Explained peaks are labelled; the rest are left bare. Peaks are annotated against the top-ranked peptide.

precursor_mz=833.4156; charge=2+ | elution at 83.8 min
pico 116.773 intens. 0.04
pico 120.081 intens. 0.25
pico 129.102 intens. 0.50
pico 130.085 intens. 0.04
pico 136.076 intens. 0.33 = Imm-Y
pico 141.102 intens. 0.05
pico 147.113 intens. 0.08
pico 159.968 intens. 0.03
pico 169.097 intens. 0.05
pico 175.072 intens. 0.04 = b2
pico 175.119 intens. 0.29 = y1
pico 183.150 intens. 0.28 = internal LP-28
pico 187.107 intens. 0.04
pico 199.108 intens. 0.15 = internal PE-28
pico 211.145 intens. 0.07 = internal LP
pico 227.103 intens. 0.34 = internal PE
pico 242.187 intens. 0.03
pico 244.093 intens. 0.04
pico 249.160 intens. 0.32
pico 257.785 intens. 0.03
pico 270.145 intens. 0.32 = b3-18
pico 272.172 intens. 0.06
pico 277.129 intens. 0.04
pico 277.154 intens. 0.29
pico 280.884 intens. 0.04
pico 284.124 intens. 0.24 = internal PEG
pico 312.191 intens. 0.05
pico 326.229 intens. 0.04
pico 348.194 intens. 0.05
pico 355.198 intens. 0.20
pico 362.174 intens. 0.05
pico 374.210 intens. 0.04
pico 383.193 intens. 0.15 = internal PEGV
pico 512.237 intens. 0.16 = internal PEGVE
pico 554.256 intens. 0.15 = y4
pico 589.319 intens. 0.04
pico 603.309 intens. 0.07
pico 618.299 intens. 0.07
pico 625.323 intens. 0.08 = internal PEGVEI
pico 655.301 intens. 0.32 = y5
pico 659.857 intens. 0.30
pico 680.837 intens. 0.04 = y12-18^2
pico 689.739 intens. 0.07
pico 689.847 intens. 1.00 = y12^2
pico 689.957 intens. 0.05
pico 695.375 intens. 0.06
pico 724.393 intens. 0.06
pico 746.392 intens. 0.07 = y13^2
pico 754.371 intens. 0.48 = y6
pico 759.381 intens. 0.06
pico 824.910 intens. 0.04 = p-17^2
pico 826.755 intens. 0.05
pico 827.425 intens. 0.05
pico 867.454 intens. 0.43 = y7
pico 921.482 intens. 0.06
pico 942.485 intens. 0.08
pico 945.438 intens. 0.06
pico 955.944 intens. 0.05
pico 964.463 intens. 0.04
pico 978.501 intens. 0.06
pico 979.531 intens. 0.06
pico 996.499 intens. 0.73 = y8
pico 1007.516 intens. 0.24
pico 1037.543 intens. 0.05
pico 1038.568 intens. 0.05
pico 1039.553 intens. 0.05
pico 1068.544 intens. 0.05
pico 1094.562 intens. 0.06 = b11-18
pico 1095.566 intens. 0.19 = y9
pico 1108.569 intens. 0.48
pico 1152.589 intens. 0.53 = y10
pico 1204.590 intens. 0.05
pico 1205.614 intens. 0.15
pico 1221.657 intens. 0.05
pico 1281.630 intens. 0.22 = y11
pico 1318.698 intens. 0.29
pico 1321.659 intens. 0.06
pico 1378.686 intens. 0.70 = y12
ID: SSLPEGVEIVTTYDR 90%
Cleavages seen: 11 of 14; Precursor neutral mass: 1664.817 Da; Order not fixed by the main ion series: T12-D14
Probable second peptide in the scan: YLAPITGNNYELGLK, 2+, precursor 833.45. Ions: y1 = 147.113 | b2 = 277.154 | b3 = 348.194 | y9 = 1007.516 | y10 = 1108.569 | y12 = 1318.698

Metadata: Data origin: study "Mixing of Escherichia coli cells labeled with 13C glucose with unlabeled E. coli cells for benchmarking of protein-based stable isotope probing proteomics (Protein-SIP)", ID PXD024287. Sampled organism(s): Escherichia coli. Recorded for this sample: strain: K-12; material: cell pellet; medium: M9 minimal medium with glucose. Protein digestion was performed with trypsin. These are HCD spectra acquired on Q Exactive Plus.